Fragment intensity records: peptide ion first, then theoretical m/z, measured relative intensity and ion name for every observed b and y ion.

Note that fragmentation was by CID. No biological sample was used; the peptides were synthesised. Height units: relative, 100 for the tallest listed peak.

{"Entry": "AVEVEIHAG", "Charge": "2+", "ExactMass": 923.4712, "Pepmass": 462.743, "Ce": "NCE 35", "mz": [147.076, 171.113, 263.635, 284.135, 300.155, 377.690, 389.708, 397.219, 399.224, 425.227, 427.224, 526.262, 528.266, 625.330, 641.350, 754.373, 778.409], "I": [2, 34, 2, 17, 19, 23, 7, 26, 15, 12, 5, 32, 13, 49, 10, 100, 7], "assignment": ["y2", "b2", "y5(2+)", "y3", "b3", "y7(2+)", "b7(2+)", "y4", "b4", "b8(2+)", "y8(2+)", "y5", "b5", "y6", "b6", "y7", "b7"]}

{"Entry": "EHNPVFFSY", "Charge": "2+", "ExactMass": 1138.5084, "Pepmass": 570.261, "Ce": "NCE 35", "mz": [182.081, 267.109, 269.113, 381.152, 416.182, 436.208, 478.204, 479.725, 577.273, 724.341, 759.371, 871.410, 873.414, 958.442], "I": [24, 11, 83, 10, 48, 5, 4, 39, 31, 69, 5, 100, 4, 48], "assignment": ["y1", "b2", "y2", "b3", "y3", "b7(2+)", "b4", "b8(2+)", "b5", "b6", "y6", "b7", "y7", "b8"]}

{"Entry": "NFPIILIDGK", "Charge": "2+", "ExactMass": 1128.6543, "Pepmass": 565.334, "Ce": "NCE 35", "mz": [262.119, 319.161, 359.171, 432.245, 434.779, 508.313, 545.329, 585.340, 658.413, 698.424, 771.497, 811.508, 868.550], "I": [24, 2, 1, 2, 28, 3, 3, 1, 3, 2, 2, 1, 100], "assignment": ["b2", "y3", "b3", "y4", "y8(2+)", "y9(2+)", "y5", "b5", "y6", "b6", "y7", "b7", "y8"]}

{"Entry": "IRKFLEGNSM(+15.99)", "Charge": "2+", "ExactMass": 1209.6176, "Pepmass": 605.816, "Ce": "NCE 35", "mz": [253.085, 270.192, 398.287, 424.150, 471.223, 479.777, 523.293, 545.356, 549.274, 553.192, 658.440, 666.276, 787.482, 813.345, 844.504, 941.440, 958.547, 1045.579], "I": [44, 12, 16, 16, 12, 8, 64, 28, 12, 20, 56, 16, 100, 8, 16, 32, 40, 20], "assignment": ["y2", "b2", "b3", "y4", "y8(2+)", "b8(2+)", "b9(2+)", "b4", "y9(2+)", "y5", "b5", "y6", "b6", "y7", "b7", "y8", "b8", "b9"]}

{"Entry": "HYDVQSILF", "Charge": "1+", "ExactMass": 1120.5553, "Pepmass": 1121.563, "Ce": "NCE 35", "mz": [416.156, 515.225, 643.283, 706.413, 730.315, 843.400, 956.484], "I": [4, 8, 18, 2, 10, 62, 100], "assignment": ["b3", "b4", "b5", "y6", "b6", "b7", "b8"]}

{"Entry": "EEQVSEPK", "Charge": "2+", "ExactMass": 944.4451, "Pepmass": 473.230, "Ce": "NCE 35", "mz": [244.166, 259.092, 344.187, 373.208, 408.709, 460.240, 559.309, 573.251, 687.367, 702.294], "I": [20, 4, 10, 27, 2, 100, 17, 2, 6, 1], "assignment": ["y2", "b2", "y6(2+)", "y3", "y7(2+)", "y4", "y5", "b5", "y6", "b6"]}

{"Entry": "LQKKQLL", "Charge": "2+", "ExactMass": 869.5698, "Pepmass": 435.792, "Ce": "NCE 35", "mz": [132.102, 242.150, 245.186, 313.703, 315.221, 370.245, 373.245, 379.250, 498.340, 501.340, 626.398, 629.434, 739.482, 757.493], "I": [3, 40, 9, 6, 4, 78, 3, 64, 37, 20, 20, 100, 8, 8], "assignment": ["y1", "b2", "y2", "b5(2+)", "y5(2+)", "b3", "y3", "y6(2+)", "b4", "y4", "b5", "y5", "b6", "y6"]}

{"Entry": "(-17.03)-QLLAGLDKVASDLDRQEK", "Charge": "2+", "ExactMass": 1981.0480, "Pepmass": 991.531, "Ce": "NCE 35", "mz": [338.207, 404.214, 409.245, 466.266, 496.792, 531.265, 560.315, 579.350, 580.799, 644.846, 675.342, 694.377, 702.360, 711.877, 758.902, 787.413, 788.426, 789.928, 822.472, 853.957, 879.473, 903.453, 918.479, 921.540, 990.485, 992.578, 1061.522, 1079.609, 1160.591, 1194.636, 1288.686, 1307.721, 1403.713, 1422.747, 1516.797, 1573.818, 1578.849, 1644.855, 1706.907], "I": [17, 3, 17, 44, 1, 2, 60, 11, 12, 71, 8, 6, 7, 2, 10, 13, 94, 27, 14, 15, 12, 43, 84, 47, 1, 3, 100, 2, 58, 55, 38, 2, 23, 51, 3, 6, 6, 2, 2], "assignment": ["b3", "y3", "b4", "b5", "b10(2+)", "y9(2+)", "y4", "b6", "y10(2+)", "y11(2+)", "y5", "b7", "y12(2+)", "b14(2+)", "y13(2+)", "y14(2+)", "y6", "b15(2+)", "b8", "b16(2+)", "y16(2+)", "y7", "b17(2+)", "b9", "y8", "b10", "y9", "b11", "y10", "b12", "y11", "b13", "y12", "b14", "y13", "y14", "b15", "y15", "b16"]}

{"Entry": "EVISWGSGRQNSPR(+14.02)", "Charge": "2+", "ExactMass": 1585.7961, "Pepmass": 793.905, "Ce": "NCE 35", "mz": [229.118, 286.187, 342.202, 373.219, 429.234, 458.241, 487.262, 579.792, 615.314, 623.308, 651.315, 672.335, 679.850, 729.384, 759.367, 771.422, 915.476, 972.497, 1100.548, 1158.576, 1214.591, 1245.608, 1301.623, 1398.676], "I": [1, 6, 6, 6, 2, 2, 12, 12, 17, 15, 1, 9, 11, 100, 3, 11, 1, 18, 8, 2, 12, 17, 21, 7], "assignment": ["b2", "y2", "b3", "y3", "b4", "y8(2+)", "y4", "y10(2+)", "b5", "y11(2+)", "b12(2+)", "b6", "y12(2+)", "y13(2+)", "b7", "y6", "y8", "y9", "b10", "y10", "b11", "y11", "b12", "b13"]}

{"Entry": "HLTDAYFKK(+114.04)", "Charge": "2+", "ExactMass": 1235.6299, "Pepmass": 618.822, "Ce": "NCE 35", "mz": [234.116, 251.150, 261.156, 350.195, 351.166, 352.198, 385.713, 389.251, 467.225, 488.748, 493.751, 536.319, 538.262, 550.293, 699.382, 701.325, 770.420, 848.394, 885.446, 976.489, 986.494, 1099.578], "I": [5, 48, 11, 1, 1, 3, 1, 19, 18, 4, 3, 17, 8, 8, 8, 11, 24, 13, 14, 3, 100, 12], "assignment": ["b4(2+)", "b2", "y1", "y4(2+)", "b6(2+)", "b3", "y5(2+)", "y2", "b4", "b8(2+)", "y7(2+)", "y3", "b5", "y8(2+)", "y4", "b6", "y5", "b7", "y6", "b8", "y7", "y8"]}

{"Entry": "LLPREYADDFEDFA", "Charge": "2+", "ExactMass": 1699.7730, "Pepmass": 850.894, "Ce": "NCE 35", "mz": [352.150, 480.329, 481.193, 609.372, 610.801, 628.261, 675.322, 732.836, 737.810, 743.288, 772.435, 794.352, 806.370, 843.472, 929.352, 958.499, 1073.526, 1092.416, 1220.595, 1221.458, 1349.637, 1464.664, 1474.612], "I": [2, 2, 4, 4, 5, 6, 6, 38, 100, 4, 12, 4, 90, 8, 5, 10, 12, 3, 15, 12, 13, 15, 8], "assignment": ["y3", "b4", "y4", "b5", "b10(2+)", "y5", "b11(2+)", "b12(2+)", "y12(2+)", "y6", "b6", "y13(2+)", "b13(2+)", "b7", "y8", "b8", "b9", "y9", "b10", "y10", "b11", "b12", "y12"]}

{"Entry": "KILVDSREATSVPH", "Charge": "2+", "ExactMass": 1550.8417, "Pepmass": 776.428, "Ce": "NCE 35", "mz": [253.130, 352.198, 355.270, 439.230, 454.339, 506.793, 540.278, 549.762, 569.366, 599.297, 600.833, 611.315, 650.367, 655.839, 698.893, 712.381, 740.357, 812.499, 896.458, 941.541, 983.490, 1012.579, 1098.517, 1113.626, 1197.586, 1200.658, 1299.727, 1310.670, 1396.779], "I": [20, 2, 5, 2, 2, 2, 3, 6, 12, 2, 2, 6, 18, 7, 19, 27, 6, 1, 1, 4, 12, 5, 5, 2, 6, 4, 100, 1, 12], "assignment": ["y2", "y3", "b3", "y4", "b4", "b9(2+)", "y5", "y10(2+)", "b5", "y11(2+)", "b11(2+)", "y6", "b12(2+)", "y12(2+)", "b13(2+)", "y13(2+)", "y7", "b7", "y8", "b8", "y9", "b9", "y10", "b10", "y11", "b11", "b12", "y12", "b13"]}

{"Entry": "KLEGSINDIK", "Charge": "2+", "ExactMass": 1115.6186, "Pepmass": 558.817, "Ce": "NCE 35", "mz": [242.186, 258.145, 260.197, 301.679, 371.229, 373.706, 375.224, 428.250, 429.222, 438.227, 485.764, 489.267, 494.769, 515.282, 602.351, 628.366, 689.383, 742.409, 746.404, 857.436, 875.447, 970.520, 988.531], "I": [10, 2, 72, 2, 3, 3, 12, 3, 4, 1, 44, 2, 4, 16, 6, 2, 2, 11, 4, 100, 7, 26, 10], "assignment": ["b2", "b5(2+)", "y2", "y5(2+)", "b3", "y7(2+)", "y3", "b4", "b8(2+)", "y8(2+)", "b9(2+)", "y4", "y9(2+)", "b5", "y5", "b6", "y6", "b7", "y7", "b8", "y8", "b9", "y9"]}